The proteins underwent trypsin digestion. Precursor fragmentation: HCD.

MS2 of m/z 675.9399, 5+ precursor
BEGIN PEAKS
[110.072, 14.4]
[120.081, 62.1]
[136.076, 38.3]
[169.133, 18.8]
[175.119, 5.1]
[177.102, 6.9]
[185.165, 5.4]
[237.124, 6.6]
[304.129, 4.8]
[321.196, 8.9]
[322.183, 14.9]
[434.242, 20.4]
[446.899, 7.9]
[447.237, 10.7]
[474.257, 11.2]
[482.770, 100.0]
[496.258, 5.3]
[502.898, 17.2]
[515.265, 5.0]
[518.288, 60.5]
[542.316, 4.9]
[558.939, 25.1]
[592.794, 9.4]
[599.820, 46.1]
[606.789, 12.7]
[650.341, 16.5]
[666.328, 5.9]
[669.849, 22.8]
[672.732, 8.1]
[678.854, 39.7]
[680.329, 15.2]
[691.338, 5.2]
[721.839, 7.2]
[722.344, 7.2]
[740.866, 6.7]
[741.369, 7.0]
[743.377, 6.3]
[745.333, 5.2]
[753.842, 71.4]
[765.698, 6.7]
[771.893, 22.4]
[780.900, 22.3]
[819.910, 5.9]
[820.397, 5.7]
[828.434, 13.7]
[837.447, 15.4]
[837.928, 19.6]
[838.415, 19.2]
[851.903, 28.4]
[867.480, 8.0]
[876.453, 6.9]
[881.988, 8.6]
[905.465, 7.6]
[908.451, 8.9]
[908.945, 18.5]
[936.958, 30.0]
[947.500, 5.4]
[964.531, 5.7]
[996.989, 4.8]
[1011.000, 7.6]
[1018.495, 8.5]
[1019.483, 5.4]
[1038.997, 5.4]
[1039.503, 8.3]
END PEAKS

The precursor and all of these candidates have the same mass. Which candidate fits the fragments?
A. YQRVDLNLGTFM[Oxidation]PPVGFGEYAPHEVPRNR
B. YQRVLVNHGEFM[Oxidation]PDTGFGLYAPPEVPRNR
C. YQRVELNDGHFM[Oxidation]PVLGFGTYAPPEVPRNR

Best fit: C

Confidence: 99%
Fragment annotation: 110.072 immonium H, 120.081 immonium F, 136.076 immonium Y, 175.119 y1+, 321.196 y5++, 322.183 y8+++, 434.242 y7++, 474.257 y8-NH3++, 482.770 y8++, 502.898 b12+++, 518.288 y9++, 542.316 y4+, 599.820 y10++, 606.789 b10++, 650.341 y11++, 669.849 y12-H2O++, 678.854 y12++, 680.329 b11++, 743.377 y13-H2O++, 745.333 b12-NH3++, 753.842 b12++, 771.893 y14-H2O++, 780.900 y14++, 828.434 y15-H2O++, 837.447 y15++, 851.903 b14++, 867.480 y7+, 908.451 b15++, 908.945 b15++ M+1, 936.958 b16++, 947.500 y8-NH3+, 964.531 y8+, 1018.495 b8+, 1038.997 b18++, 1039.503 b18++ M+1